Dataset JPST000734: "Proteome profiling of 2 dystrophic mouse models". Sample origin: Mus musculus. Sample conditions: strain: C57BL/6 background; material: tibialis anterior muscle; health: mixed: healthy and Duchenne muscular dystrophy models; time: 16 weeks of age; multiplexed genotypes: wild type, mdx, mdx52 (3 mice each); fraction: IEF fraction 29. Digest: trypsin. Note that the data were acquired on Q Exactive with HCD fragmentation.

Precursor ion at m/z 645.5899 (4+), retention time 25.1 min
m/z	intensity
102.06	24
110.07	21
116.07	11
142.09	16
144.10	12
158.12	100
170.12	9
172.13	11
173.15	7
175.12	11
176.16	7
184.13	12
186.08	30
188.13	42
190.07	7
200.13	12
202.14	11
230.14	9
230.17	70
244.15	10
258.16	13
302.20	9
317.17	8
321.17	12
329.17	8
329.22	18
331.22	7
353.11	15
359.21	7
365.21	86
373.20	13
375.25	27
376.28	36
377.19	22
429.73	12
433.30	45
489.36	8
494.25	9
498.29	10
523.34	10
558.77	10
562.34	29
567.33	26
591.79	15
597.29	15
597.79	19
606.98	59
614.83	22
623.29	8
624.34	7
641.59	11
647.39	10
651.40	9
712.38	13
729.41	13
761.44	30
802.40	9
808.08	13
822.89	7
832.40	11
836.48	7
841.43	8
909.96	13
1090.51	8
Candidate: (tmt)-ERVDEEEEK(tmt)TDAQEGK(tmt), very high, 99%
Mods: a TMT 6/10/11-plex tag on the N-terminus, a TMT 6/10/11-plex tag on K9 and a TMT 6/10/11-plex tag on K16
Formula: C99[13C]12H182N25[15N]3O41
Precursor mass error: -1.0 ppm
Bond coverage: 11 of 15
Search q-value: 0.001
Observed mass: 2578.330 Da
Residues the ladder does not order: V3-D4, K9-D11, A12-Q13
Peak assignments:
102.06	24	imm. E
110.07	21	unassigned
116.07	11	unassigned
142.09	16	unassigned
144.10	12	unassigned
158.12	100	unassigned
170.12	9	unassigned
172.13	11	unassigned
173.15	7	unassigned
175.12	11	unassigned
176.16	7	unassigned
184.13	12	unassigned
186.08	30	unassigned
188.13	42	unassigned
190.07	7	unassigned
200.13	12	unassigned
202.14	11	unassigned
230.14	9	unassigned
230.17	70	tag ion
244.15	10	unassigned
258.16	13	b2++
302.20	9	unassigned
317.17	8	unassigned
321.17	12	unassigned
329.17	8	unassigned
329.22	18	unassigned
331.22	7	a1
353.11	15	unassigned
359.21	7	b1
365.21	86	b4++
373.20	13	unassigned
375.25	27	unassigned
376.28	36	y1
377.19	22	unassigned
429.73	12	b5++
433.30	45	y2
489.36	8	unassigned
494.25	9	b6++
498.29	10	b2-NH3
523.34	10	unassigned
558.77	10	b7++
562.34	29	y3
567.33	26	unassigned
591.79	15	unassigned
597.29	15	unassigned
597.79	19	unassigned
606.98	59	b11+++
614.83	22	unassigned
623.29	8	b8++
624.34	7	unassigned
641.59	11	unassigned
647.39	10	unassigned
651.40	9	unassigned
712.38	13	b4-NH3
729.41	13	b4
761.44	30	y5
802.40	9	unassigned
808.08	13	unassigned
822.89	7	unassigned
832.40	11	unassigned
836.48	7	unassigned
841.43	8	b5-NH3
909.96	13	b11++
1090.51	8	unassigned